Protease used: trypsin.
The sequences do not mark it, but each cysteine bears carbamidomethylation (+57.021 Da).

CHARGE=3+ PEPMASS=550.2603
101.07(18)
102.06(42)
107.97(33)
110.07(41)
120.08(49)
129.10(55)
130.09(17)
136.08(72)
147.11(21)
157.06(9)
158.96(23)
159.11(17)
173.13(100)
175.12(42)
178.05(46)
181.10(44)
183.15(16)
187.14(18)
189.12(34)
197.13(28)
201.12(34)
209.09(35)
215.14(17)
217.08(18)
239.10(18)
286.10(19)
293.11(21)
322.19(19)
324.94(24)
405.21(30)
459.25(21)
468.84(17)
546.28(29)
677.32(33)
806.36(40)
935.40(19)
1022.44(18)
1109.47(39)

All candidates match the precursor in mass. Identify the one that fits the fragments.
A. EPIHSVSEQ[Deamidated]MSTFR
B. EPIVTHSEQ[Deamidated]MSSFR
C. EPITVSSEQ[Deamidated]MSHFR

C, that is, EPITVSSEQ[Deamidated]MSHFR.

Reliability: firm
Peak annotations:
102.06  a1
110.07  imm. H
120.08  imm. F
175.12  y1
209.09  b2-18
322.19  y2
459.25  y3
546.28  y4
677.32  y5
806.36  y6
935.40  y7
1022.44  y8
1109.47  y9